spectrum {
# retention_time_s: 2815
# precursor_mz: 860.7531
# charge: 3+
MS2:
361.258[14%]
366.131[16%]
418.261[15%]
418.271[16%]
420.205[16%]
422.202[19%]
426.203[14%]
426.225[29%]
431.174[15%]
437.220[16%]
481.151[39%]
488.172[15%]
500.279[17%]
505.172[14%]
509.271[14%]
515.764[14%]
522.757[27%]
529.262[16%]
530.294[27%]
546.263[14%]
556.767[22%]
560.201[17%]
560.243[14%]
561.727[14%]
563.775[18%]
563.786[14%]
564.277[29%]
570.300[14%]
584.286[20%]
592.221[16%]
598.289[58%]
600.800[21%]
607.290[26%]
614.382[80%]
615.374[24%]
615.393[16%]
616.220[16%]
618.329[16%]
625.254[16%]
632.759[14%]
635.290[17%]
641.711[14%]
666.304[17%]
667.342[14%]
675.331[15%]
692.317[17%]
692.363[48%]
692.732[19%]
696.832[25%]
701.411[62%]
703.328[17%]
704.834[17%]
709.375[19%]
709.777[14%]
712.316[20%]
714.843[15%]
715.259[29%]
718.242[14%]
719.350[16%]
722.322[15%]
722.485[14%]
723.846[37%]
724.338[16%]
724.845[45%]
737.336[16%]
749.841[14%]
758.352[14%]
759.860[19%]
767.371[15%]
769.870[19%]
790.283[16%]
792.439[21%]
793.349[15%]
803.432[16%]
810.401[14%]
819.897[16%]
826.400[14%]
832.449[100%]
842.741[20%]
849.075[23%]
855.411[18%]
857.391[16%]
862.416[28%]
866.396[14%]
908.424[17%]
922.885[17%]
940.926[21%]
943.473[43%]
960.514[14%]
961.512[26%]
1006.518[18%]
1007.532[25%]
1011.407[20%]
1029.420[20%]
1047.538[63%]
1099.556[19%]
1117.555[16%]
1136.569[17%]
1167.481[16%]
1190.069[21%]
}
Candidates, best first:
#1 SPLQTC[Carbamidomethyl]LAATTSNTSSQMSPVGLTK	good
PTMs: carbamidomethylation on C6 | Chemical formula: C106H182N30O40S2 | Calculated mass: 2579.2571 Da | Error: -7.6 ppm | Matched intensity: 24% | Cleavages seen: 10 of 24 | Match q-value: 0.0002 | Neutral mass: 2579.237 Da | Order taken from the database: S1-Q4, T5-A8, T10-S12, N13-S15, P20-V21, G22-K25
Identified fragments:
418.261  y4+
426.225  b4+
509.271  b5-H2O+
515.764  y10-NH3++
614.382  y6+
675.331  y13++
701.411  y7+
819.897  y16++
832.449  y8+
855.411  y17++
943.473  y9-NH3+
960.514  y9+
1047.538  y10+
1117.555  y11-NH3+
1190.069  y23-NH3++

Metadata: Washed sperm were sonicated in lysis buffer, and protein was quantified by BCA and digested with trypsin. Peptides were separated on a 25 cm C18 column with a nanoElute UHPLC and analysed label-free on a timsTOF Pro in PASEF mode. Conditions of this sample: organism: Macaca fascicularis; material: sperm. Protease used: trypsin. Acquisition instrument: timsTOF Pro.